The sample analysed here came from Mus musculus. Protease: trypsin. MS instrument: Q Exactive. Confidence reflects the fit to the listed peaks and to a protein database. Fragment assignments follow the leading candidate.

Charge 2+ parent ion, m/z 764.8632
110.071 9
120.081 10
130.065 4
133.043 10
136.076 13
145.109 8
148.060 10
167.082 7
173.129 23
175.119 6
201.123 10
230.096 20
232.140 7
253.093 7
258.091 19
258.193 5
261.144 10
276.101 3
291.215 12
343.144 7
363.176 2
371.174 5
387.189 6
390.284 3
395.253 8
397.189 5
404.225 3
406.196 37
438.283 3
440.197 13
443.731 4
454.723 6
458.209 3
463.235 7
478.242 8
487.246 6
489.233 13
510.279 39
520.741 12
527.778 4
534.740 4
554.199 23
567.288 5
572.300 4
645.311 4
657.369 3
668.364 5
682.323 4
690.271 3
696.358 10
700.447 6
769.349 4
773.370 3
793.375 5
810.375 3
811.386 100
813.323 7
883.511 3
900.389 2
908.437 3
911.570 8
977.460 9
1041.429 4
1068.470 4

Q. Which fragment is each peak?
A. 148.060 [y1] | 261.144 [y2] | 258.193 [b1] | 395.253 [b2] | 510.279 [b3] | 696.358 [b4] | 811.386 [b5] | 406.196 [b5²⁺] | 908.437 [b6] | 454.723 [b6²⁺] | 1068.470 [b7] | 534.740 [b7²⁺] | 793.375 [b5-H2O] | 397.189 [b5-H2O²⁺] | 668.364 [a4] | 173.129 [internal-LS-CO] | 201.123 [internal-LS] | 230.096 [internal-PC(cam)-CO] | 253.093 [internal-HD] | 258.091 [internal-PC(cam)] | 371.174 [internal-PC(cam)L] | 458.209 [internal-PC(cam)LS] | 554.199 [internal-HDWD] | 110.071 [imm H] | 133.043 [imm C(cam)] | 145.109 [cleaved tag]

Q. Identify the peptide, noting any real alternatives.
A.
#1 (itraq4)-IHDWDPC(cam)LSLE - secure

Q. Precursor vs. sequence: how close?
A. m/z (calc) = 764.8648; error = -2.0 ppm.

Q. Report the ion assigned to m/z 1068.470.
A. The signal at m/z 1068.470 is annotated b7: the first 7 residues (IHDWDPC), charge 1+.